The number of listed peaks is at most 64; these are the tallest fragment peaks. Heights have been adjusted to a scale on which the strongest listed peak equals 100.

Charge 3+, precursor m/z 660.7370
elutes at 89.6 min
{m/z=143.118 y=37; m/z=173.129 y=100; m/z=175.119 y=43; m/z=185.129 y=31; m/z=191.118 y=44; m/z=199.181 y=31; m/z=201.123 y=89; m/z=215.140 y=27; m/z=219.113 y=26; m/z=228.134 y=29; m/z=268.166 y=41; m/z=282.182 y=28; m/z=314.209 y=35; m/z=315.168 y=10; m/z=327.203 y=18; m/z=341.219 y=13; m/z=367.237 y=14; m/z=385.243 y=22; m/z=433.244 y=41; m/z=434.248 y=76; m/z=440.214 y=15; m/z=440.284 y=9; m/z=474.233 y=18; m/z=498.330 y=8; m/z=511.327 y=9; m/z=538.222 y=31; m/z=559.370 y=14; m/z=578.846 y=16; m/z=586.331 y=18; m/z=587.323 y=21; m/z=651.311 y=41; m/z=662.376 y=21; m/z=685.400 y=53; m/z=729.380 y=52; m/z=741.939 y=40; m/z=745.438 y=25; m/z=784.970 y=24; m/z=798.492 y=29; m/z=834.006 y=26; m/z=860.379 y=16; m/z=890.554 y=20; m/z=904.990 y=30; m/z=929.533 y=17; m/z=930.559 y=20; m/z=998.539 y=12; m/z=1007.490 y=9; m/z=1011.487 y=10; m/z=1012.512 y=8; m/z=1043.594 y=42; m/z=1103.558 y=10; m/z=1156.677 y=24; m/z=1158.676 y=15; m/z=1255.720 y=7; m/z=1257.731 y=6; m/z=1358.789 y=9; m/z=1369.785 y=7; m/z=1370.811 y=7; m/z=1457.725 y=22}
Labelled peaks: y5 at 559.370 | y7 +AD at 745.438 | y10 +NAL at 1043.594 | y11 +L at 1156.677 | y11^2 at 578.846 | y13 +NV at 1369.785 | y13^2 at 685.400 | y14^2 +I at 741.939 | y15^2 +L at 798.492 | y16^2 +A at 834.006 | y17^2 +L at 890.554 | b2 +SL at 201.123 | b3 +L at 314.209 | b4 +A at 385.243 | b5 +L at 498.330 | b4-H2O at 367.237 | a2 at 173.129 | internal DAK at 315.168 | internal INV at 327.203 | internal LIN at 341.219
Candidate sequences: {"SLLALINVLNALADAKGRK": "very strong"}
Chemical formula: C88H158N26O25
Bonds covered: 9 of 18
Precursor neutral mass: 1979.189 Da
Order not fixed by the main ion series: S1-L2, N7-V8, N10-L12, A13-D14, A15-K19

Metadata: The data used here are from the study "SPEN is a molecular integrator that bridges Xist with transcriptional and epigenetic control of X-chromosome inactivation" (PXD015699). Sample: Mus musculus. The sample: material: nuclear extract; extract: GFP-trap immunoprecipitate. Peptides were generated by digestion with trypsin. The measurements used Q Exactive HF-X as the mass spectrometer and HCD for fragmentation.